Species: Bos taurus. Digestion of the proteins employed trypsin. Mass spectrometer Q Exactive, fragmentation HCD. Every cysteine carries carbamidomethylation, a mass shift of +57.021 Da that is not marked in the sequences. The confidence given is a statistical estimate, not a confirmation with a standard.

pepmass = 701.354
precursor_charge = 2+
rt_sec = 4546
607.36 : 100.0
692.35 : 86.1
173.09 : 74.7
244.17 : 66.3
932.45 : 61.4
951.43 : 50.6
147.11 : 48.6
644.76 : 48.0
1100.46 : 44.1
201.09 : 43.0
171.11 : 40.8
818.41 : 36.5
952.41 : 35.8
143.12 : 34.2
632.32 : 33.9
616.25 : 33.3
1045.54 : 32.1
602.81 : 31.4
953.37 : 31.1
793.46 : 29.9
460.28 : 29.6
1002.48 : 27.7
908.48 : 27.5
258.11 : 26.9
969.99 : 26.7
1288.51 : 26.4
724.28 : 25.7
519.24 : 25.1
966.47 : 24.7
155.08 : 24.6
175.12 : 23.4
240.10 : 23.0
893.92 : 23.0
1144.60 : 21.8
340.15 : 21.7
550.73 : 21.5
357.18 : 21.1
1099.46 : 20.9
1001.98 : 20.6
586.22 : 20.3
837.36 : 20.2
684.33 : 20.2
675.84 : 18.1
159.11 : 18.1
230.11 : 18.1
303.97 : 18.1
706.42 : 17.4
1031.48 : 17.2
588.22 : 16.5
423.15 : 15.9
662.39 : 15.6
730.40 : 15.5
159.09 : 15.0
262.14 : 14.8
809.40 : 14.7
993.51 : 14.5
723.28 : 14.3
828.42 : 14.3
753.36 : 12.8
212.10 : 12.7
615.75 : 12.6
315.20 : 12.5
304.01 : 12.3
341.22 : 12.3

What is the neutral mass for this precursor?
In daltons, 1400.693, from (m/z − 1.00728) × 2.

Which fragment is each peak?
y_1 = 147.11; y_4 = 519.24; y_5 = 632.32; y_6 = 818.41; y_7 = 932.45; y_8 = 1045.54; y_9 = 1144.60; b_2 = 258.11; b_3 = 357.18; b_2-H2O = 240.10; b_3-NH3 = 340.15; b_6-NH3 = 753.36; a_2 = 230.11; p-H2O++ = 692.35; Imm-W = 159.09

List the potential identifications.
QEVLNWLNEEK
ID confidence: high, 99%

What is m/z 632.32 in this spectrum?
The peak at m/z 632.32 comes from y_5, that is, the last 5 residues (LNEEK), charge 1+.

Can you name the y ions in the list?
y1, y4, y5, y6, y7, y8 and y9.

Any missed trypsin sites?
No.

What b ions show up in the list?
b2 and b3.